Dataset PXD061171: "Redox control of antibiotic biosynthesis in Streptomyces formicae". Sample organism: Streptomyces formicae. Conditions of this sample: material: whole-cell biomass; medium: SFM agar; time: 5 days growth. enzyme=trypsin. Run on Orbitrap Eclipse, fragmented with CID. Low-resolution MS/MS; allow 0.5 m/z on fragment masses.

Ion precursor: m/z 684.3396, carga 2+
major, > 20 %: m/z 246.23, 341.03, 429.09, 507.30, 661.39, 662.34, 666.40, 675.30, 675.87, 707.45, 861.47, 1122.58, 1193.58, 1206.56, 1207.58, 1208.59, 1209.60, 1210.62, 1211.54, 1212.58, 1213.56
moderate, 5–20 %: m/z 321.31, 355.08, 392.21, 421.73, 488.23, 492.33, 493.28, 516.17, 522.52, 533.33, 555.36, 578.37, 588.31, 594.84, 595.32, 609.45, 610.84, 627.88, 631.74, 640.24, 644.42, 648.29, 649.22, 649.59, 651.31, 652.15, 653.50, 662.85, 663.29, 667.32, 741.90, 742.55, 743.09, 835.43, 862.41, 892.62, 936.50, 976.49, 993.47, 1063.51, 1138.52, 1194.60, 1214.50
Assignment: (tmtpro)-SDAEQTGEAR (0.99)
Precursor error: -0.2 ppm; Protein match: non-specific serine/threonine protein kinase (KY5_4862, A0A291QDJ8); Residues: 2-11; Organism: Streptomyces formicae; Measured neutral mass: 1366.665 Da; Order not fixed by the main ion series: none
Interpreted peaks: 861.47 is y8+; 507.30 is b2+; 1122.58 is b8+; 675.30 is precursor-H2O++; 661.39 is y6+; 707.45 is b4+; 1193.58 is b9+; 246.23 is y2+; 835.43 is b5+; 976.49 is y9+; 936.50 is b6+; 578.37 is b3+; 392.21 is b1+; 862.41 is y8+ 13C; 644.42 is y6-NH3+; 993.47 is b7+; 533.33 is y5+; 1194.60 is b9+ 13C